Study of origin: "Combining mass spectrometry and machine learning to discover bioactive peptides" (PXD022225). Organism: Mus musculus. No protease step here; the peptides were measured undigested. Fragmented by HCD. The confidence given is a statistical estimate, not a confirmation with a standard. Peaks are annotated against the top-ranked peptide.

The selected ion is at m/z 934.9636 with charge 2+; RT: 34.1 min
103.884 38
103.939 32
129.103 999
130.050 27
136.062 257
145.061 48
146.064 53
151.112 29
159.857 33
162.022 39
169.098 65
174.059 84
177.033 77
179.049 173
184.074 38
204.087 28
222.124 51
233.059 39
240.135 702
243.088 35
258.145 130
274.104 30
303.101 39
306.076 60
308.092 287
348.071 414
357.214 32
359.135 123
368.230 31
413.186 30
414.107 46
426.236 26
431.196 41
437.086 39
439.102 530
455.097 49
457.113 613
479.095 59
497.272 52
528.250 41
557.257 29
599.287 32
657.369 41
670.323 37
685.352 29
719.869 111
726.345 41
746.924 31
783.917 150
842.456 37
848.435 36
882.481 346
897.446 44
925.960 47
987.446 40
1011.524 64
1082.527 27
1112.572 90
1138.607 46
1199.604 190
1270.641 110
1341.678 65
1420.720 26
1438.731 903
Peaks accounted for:
- 146.064: a1
- 174.059: b1
- 240.135: int. PAA
- 303.101: b2
- 357.214: y4
- 368.230: int. KPAA
- 413.186: b3-H2O
- 426.236: int. EKPA
- 431.196: b3
- 528.250: b4
- 557.257: int. PAASTE
- 599.287: b5
- 657.369: y7
- 670.323: b6
- 719.869: y15^2
- 783.917: y16^2
- 848.435: y17^2
- 882.481: y9
- 897.446: b17^2
- 925.960: precursor-H2O^2
- 987.446: b9
- 1011.524: y10
- 1112.572: y11
- 1199.604: y12
- 1270.641: y13
- 1341.678: y14
- 1420.720: y15-H2O
- 1438.731: y15
First choice: [Acetyl]-MEKPAASTEPQGSRPALG, 99%
Elemental formula: C78H129N23O28S; Calculated monoisotopic mass: 1867.9098 Da; Mass error: +1.5 ppm; Bonds covered: 12 of 17; Precursor neutral mass: 1867.913 Da